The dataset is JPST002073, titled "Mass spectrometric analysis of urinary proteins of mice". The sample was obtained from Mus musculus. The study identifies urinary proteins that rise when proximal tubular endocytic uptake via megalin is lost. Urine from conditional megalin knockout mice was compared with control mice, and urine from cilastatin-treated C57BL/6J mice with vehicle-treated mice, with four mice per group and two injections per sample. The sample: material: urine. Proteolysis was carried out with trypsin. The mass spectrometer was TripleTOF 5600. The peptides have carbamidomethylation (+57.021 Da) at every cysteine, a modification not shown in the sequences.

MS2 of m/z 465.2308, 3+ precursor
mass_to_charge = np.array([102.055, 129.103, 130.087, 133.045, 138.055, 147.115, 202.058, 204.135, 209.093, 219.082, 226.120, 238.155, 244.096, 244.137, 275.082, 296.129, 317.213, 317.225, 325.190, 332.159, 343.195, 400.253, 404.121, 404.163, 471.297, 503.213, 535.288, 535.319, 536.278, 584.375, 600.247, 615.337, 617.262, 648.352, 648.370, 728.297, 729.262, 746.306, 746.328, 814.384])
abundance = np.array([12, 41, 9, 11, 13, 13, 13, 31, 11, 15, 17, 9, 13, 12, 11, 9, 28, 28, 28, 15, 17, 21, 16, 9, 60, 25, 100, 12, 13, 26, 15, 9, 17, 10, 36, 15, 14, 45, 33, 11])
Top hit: DKVCNELAM[Oxidation]LGK (prob. 99%)
PTMs: oxidation on M9 | Elemental formula: C57H100N16O20S2 | Precursor mass error: -2.5 ppm | Matched intensity: 55% | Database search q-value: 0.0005 | From protein: Vitamin D-binding protein (Gc, P21614) | Location: 26-37
Annotated peaks: y1 = 147.12 | y2 = 204.14 | y3 = 317.21 | y5 = 535.29 | y6 = 648.37 | b3 = 343.20 | b5 = 617.26 | b6 = 746.31 | y1-NH3 = 130.09 | y4-CH4SO = 400.25 | y6-CH4SO = 584.38 | b2-H2O = 226.12 | b3-H2O = 325.19 | b5-NH3 = 600.25 | b6-H2O = 728.30 | int(LAM[Oxidation]) = 332.16 | int(CNE) = 404.12 | immonium E = 102.06